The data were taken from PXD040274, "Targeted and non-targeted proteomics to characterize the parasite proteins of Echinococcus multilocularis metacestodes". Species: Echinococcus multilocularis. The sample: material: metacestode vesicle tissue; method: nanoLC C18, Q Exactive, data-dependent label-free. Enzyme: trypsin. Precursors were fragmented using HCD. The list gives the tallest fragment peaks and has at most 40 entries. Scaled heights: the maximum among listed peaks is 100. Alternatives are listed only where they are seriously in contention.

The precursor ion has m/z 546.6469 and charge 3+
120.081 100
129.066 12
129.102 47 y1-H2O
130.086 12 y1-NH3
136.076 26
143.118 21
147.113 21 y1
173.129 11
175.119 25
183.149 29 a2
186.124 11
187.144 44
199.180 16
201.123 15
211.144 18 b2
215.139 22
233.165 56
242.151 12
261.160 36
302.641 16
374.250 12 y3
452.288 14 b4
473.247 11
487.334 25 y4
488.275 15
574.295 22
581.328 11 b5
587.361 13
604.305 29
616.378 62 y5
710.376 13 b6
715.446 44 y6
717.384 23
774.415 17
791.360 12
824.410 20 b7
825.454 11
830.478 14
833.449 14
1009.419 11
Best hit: PLLQEENVVEIARK, confident
Modified residues: none; Theoretical neutral mass: 1636.9148 Da; Mass error: +2.5 ppm; Explained intensity: 35%; From protein: Aldo keto reductase family 1 member B4 (EmuJ_000156400, A0A087VZW9); Position in protein: 254-267; Taxon: Echinococcus multilocularis; Order not fixed by the main ion series: P1-L2, L3-Q4, A12-R13